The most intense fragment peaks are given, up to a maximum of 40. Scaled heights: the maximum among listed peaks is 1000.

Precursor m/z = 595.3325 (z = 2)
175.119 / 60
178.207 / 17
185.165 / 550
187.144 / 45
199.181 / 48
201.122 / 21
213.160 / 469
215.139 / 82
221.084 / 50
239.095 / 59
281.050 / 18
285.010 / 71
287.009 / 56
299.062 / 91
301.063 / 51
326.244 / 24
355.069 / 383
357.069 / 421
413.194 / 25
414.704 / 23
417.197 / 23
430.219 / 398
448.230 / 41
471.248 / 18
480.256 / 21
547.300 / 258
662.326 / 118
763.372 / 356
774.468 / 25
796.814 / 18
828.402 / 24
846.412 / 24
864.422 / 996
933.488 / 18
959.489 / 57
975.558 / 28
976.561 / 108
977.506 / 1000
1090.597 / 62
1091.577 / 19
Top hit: VLITTDVW(+15.99)AR (0.75)
Annotation: 977.506 (y8), 864.422 (y7), 185.165 (a2), 213.160 (b2), 430.219 (y3-H2O), 763.372 (y6), 547.300 (y4), 662.326 (y5), 215.139 (int IT), 1090.597 (y9), 175.119 (y1), 959.489 (y8-H2O), 187.144 (int IT-CO), 448.230 (y3), 326.244 (b3), 846.412 (y7-H2O), 417.197 (int TTDV), 480.256 (y8-H2O++)

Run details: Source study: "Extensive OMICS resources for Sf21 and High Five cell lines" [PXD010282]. The study's record names Spodoptera frugiperda and Trichoplusia ni. Conditions of this sample: strain: High Five; material: cells; extract: tryptic peptides, high pH reversed-phase prefractionated; method: MaxQuant Andromeda peak list, HCD FTMS. The digestion used trypsin. Multiply charged fragments may be listed at their singly charged m/z, since the data were charge-deconvoluted.